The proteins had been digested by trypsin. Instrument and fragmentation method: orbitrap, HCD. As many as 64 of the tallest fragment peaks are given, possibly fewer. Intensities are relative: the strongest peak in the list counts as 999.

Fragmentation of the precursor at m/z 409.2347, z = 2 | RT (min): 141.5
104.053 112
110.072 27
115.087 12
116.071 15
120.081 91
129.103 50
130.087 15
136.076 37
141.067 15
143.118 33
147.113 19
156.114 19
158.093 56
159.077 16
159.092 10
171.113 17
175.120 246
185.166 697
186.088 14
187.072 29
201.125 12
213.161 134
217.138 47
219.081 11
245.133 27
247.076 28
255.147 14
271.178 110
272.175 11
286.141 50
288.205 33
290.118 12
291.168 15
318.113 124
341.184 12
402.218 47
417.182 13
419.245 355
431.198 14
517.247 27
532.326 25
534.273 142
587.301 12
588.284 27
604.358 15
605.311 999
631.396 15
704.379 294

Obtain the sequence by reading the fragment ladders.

The 2+ precursor at m/z 409.2347 corresponds to a neutral mass of 816.455 Da.

The y-ion series, read from the C-terminus, with a start of 19.018 (water plus a proton):
y1 175.120: +156.102 = R
y2 288.205: +113.085 = L/I
y3 419.245: +131.040 = M
y4 534.273: +115.028 = D
y5 605.311: +71.038 = A
y6 704.379: +99.068 = V
Final y -> MH+: 113.08 = L/I

We match the spectrum to LVADMIR, calculated mass 816.453 Da. The masses do not tell L from I, so that choice is not read from the ladders.

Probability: 99%
Peak labels:
y(1): 175.120
y(2): 288.205
y(3): 419.245
y(4): 534.273
y(5): 605.311
y(6): 704.379
b(2): 213.161
y(1)-17: 158.093
y(2)-17: 271.178
y(3)-17: 402.218
y(4)-17: 517.247
y(5)-18: 587.301
y(5)-17: 588.284
a(2): 185.166
internal VA-28: 143.118
internal AD-28: 159.077
internal VA: 171.113
internal AD: 187.072
internal MI-28: 217.138
internal DM-28: 219.081
internal MI: 245.133
internal DM: 247.076
internal VAD: 286.141
internal ADM: 318.113
internal VADM: 417.182
internal ADMI: 431.198
imm. M: 104.053